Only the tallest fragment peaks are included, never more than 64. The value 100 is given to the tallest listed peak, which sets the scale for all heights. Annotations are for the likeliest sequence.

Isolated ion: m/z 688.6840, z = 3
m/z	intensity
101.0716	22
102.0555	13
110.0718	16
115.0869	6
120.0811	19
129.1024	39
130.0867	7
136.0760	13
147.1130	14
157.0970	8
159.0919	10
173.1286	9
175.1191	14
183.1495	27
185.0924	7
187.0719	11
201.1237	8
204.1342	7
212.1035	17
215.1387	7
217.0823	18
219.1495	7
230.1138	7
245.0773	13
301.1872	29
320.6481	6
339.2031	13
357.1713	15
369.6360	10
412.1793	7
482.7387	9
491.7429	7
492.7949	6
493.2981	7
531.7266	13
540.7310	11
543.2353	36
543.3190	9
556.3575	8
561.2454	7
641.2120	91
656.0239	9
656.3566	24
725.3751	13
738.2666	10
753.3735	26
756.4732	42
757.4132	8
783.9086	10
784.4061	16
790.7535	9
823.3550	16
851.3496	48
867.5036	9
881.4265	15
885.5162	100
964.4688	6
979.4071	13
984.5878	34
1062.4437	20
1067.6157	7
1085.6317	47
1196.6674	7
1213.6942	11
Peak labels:
147.1130 y1 +K
204.1342 y2 +G
301.1872 y3 +P
556.3575 y5 +RV
756.4732 y7 +SI
885.5162 y8 +E
984.5878 y9 +V
492.7949 y9++
1085.6317 y10 +T
543.3190 y10++
1213.6942 y11 +Q
641.2120 b5
738.2666 b6 +P
369.6360 b6++
851.3496 b7 +I
979.4071 b8 +Q
540.7310 b9++ +T
129.1024 y1-H2O
130.0867 y1-NH3
867.5036 y8-H2O
1067.6157 y10-H2O
1196.6674 y11-NH3
357.1713 b3-H3PO4
543.2353 b5-H3PO4
320.6481 b6-H3PO4++
753.3735 b7-H3PO4
881.4265 b8-H3PO4
1062.4437 b9-H2O
491.7429 b9-H3PO4++
531.7266 b9-H2O++
783.9086 b14-H3PO4++
823.3550 a7
656.0239 p-H3PO4+++
173.1286 int TV-CO
187.0719 int GE
201.1237 int TV
212.1035 int QT-H2O
217.0823 int ES
230.1138 int QT
339.2031 int PIQ
101.0716 imm. Q
102.0555 imm. E
493.2981 y9++ isotope
784.4061 b14-H3PO4++ isotope
Candidate: RMS[Phospho]GEPIQTVESIRVPGK
How sure: high
Other candidates: -
PTMs: phosphorylation on S3
Backbone bonds with an ion: 11 of 17
Source protein: Regulation of nuclear pre-mRNA domain-containing protein 2 (RPRD2, Q5VT52)
Measured neutral mass: 2063.030 Da
Stretches of unproven order: R1-E5, S12-I13, R14-V15

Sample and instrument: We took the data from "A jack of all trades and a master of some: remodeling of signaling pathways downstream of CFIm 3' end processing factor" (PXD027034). Organism: Homo sapiens. Sample details: material: cultured cells (cell line). These spectra were measured on Q Exactive HF.